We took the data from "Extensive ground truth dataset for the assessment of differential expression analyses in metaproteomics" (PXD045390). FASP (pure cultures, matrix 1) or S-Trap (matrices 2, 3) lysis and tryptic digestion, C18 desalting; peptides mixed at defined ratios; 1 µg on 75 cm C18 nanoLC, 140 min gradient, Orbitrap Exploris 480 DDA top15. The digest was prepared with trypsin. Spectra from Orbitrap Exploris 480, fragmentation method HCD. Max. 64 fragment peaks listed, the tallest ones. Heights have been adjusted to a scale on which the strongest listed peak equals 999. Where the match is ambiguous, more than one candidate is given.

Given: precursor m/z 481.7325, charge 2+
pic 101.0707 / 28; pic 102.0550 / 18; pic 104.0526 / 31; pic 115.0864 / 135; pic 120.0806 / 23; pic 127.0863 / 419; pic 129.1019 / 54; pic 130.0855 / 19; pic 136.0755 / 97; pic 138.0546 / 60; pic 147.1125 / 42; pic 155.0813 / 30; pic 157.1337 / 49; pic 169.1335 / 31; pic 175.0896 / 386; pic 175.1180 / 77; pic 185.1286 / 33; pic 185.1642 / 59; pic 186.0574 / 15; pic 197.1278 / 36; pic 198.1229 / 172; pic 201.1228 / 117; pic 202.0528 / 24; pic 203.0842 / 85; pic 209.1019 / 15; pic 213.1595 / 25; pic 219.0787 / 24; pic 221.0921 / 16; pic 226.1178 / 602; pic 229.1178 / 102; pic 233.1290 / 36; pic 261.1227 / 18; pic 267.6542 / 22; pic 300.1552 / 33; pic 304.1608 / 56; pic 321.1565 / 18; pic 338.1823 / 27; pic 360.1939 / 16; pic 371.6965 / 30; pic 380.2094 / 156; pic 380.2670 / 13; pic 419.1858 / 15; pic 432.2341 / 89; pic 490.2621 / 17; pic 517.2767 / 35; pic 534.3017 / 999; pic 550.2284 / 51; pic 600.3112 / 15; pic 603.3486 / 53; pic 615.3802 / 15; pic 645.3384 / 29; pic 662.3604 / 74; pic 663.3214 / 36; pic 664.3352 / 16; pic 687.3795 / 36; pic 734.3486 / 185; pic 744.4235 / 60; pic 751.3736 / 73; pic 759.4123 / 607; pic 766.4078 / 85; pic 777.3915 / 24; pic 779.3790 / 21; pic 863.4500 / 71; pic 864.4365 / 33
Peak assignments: 734.3486 y6 | 201.1228 a2 | 229.1178 b2 | 175.1180 y1 | 304.1608 y2 | 550.2284 y4 | 300.1552 b3 | 104.0526 immonium M | 102.0550 immonium E | 419.1858 y3
Top candidate: VEALMDER
Probability correct: 90%
Molecular formula: C39H67N11O15S
Precursor error: -3.6 ppm
Explained intensity: 12%
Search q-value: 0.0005
Measured neutral mass: 961.450 Da
Another precursor seems to contribute: VPYLQTNK (2+, m/z 481.77): 147.1125 y1 | 197.1278 b2 | 360.1939 b3 | 490.2621 y4 | 603.3486 y5 | 766.4078 y6